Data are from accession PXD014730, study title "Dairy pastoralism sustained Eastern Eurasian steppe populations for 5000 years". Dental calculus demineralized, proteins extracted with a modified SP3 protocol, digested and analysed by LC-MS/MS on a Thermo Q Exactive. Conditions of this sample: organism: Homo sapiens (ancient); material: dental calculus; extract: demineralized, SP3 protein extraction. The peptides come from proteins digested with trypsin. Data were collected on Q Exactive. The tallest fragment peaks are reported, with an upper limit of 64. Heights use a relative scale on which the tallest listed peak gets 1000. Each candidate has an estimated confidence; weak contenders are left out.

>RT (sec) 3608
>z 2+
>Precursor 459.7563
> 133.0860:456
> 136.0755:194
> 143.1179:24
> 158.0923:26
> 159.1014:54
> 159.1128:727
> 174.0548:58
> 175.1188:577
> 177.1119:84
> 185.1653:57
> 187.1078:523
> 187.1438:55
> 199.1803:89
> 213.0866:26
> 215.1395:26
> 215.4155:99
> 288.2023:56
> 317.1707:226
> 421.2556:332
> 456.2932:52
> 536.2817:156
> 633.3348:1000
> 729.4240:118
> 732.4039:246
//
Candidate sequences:
1. SVVPN[Deamidated]VFR [near certain]
Precursor error: +1.1 ppm
Intensity explained: 73%
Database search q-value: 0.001
Observed mass: 917.498 Da
Order not shown by the fragments: S1-V2, V6-F7
Ion assignments:
m/z 633.3348: y5
m/z 159.1128: a2
m/z 175.1188: y1
m/z 187.1078: b2
m/z 421.2556: y3
m/z 732.4039: y6
m/z 317.1707: y5(2+)
m/z 536.2817: y4
m/z 158.0923: y1-NH3
m/z 213.0866: internal-PN[Deamidated]